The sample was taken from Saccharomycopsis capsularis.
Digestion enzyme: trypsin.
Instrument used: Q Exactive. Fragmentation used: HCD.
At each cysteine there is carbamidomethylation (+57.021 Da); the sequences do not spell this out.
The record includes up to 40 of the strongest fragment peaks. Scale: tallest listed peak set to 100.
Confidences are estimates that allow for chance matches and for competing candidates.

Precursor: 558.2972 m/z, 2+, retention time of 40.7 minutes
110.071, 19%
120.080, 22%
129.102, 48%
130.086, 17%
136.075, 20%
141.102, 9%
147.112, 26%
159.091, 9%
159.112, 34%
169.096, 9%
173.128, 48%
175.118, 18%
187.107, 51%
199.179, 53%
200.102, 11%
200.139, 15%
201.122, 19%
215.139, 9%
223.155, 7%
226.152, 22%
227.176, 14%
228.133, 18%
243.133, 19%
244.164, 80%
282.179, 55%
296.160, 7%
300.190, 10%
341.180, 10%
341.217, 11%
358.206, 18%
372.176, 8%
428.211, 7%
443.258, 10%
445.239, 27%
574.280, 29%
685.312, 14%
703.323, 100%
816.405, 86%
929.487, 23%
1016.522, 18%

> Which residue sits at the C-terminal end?
Residue: lysine (K).

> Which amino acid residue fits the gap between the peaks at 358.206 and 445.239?
Here the gap is 87.033, a match for serine (S) with its residue mass of 87.032.

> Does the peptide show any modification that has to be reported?
Negative.

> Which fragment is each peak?
y1 = 147.11, y2 = 244.16, y3 = 358.21, y4 = 445.24, y5 = 574.28, y6 = 703.32, y7 = 816.41, y8 = 929.49, y9 = 1016.52, b2 = 187.11, b3 = 300.19, y1-H2O = 129.10, y1-NH3 = 130.09, y2-H2O = 226.15, y3-NH3 = 341.18, y4-NH3 = 428.21, y6-H2O = 685.31, b2-H2O = 169.10, b3-H2O = 282.18, a2 = 159.11, int(SI-CO) = 173.13, int(II-CO) = 199.18, int(SI) = 201.12, int(IE-CO) = 215.14, int(II) = 227.18, int(IE) = 243.13, int(IEE) = 372.18

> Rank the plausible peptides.
VSIIEESNPK
Reliability: confident

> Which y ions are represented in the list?
y1, y2, y3, y4, y5, y6, y7, y8 and y9.